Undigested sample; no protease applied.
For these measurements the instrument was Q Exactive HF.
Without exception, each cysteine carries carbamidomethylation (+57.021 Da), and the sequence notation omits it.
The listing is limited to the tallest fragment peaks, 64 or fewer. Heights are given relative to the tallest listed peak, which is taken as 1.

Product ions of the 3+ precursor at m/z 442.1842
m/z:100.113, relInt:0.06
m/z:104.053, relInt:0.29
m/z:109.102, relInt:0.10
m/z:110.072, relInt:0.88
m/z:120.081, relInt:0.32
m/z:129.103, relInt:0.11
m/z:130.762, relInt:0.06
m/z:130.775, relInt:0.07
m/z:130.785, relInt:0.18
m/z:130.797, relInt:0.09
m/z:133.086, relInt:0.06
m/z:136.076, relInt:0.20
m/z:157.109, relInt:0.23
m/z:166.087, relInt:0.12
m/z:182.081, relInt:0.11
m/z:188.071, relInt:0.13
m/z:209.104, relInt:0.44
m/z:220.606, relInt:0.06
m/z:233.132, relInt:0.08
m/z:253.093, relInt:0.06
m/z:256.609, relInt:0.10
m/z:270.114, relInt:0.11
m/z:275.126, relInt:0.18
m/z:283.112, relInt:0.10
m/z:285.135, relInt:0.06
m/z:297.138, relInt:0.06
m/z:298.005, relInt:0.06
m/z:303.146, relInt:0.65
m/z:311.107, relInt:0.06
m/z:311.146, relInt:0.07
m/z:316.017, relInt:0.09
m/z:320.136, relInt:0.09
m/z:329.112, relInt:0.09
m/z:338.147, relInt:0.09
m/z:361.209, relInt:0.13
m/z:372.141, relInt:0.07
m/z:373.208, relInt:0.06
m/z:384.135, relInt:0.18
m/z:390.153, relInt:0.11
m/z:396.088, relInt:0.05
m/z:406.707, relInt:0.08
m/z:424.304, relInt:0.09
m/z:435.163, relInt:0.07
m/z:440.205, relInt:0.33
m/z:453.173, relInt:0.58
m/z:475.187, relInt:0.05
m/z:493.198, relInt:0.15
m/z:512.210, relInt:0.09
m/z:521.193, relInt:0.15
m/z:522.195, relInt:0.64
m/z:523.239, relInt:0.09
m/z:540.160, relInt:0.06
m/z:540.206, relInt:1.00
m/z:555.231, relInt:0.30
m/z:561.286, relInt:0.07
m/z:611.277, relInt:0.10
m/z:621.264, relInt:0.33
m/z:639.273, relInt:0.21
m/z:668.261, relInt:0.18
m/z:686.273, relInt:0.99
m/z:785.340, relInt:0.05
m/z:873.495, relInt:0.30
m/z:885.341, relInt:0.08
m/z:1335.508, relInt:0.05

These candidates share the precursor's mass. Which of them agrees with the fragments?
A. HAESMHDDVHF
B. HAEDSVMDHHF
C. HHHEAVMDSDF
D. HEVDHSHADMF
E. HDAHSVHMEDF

B
Match counts for b and y ions: 4 for A, 13 for B, 2 for C, 1 for D and 2 for E.

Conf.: confident, 99%
Explained peaks: y1 at 166.087, y2 at 303.146, y3 at 440.205, y3²⁺ at 220.606, y4 at 555.231, y5 at 686.273, y6 at 785.340, b2 at 209.104, b3 at 338.147, b4 at 453.173, b5 at 540.206, b6 at 639.273, b8 at 885.341, y2-H2O at 285.135, y5-H2O at 668.261, b4-H2O at 435.163, b5-H2O at 522.195, b6-H2O at 621.264, a5 at 512.210, a6 at 611.277, int(DH) at 253.093, int(HH) at 275.126, int(MDH) at 384.135, int(DHH) at 390.153, int(MDHH) at 521.193, imm(M) at 104.053, imm(H) at 110.072, imm(F) at 120.081